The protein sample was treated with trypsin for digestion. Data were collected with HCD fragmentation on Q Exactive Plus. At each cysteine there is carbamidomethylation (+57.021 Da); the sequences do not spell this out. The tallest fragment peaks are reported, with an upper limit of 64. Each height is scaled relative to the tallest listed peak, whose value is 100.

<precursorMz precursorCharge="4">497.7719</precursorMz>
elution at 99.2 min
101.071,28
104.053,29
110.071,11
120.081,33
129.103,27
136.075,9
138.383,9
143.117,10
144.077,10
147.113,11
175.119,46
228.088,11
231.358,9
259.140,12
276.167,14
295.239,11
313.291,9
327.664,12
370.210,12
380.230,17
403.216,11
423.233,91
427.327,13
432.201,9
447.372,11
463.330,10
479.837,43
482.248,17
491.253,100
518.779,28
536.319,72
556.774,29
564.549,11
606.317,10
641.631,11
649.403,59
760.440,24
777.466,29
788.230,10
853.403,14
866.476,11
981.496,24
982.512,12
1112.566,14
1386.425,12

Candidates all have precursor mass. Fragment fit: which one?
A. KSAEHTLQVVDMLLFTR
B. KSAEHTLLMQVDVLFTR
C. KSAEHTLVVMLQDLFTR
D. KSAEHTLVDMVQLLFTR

Pick D, KSAEHTLVDMVQLLFTR. Totals of matched b and y ions: 6 for A, 5 for B, 6 for C and 11 for D.

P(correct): 99%
Peak annotations: 101.071 (imm. Q), 104.053 (imm. M), 110.071 (imm. H), 120.081 (imm. F), 175.119 (y1), 259.140 (y2-NH3), 276.167 (y2), 327.664 (b6++), 380.230 (y6-H2O++), 423.233 (y3), 482.248 (b9-H2O++), 491.253 (b9++), 536.319 (y4), 556.774 (b10++), 649.403 (y5), 760.440 (y6-NH3), 777.466 (y6), 866.476 (b8), 981.496 (b9)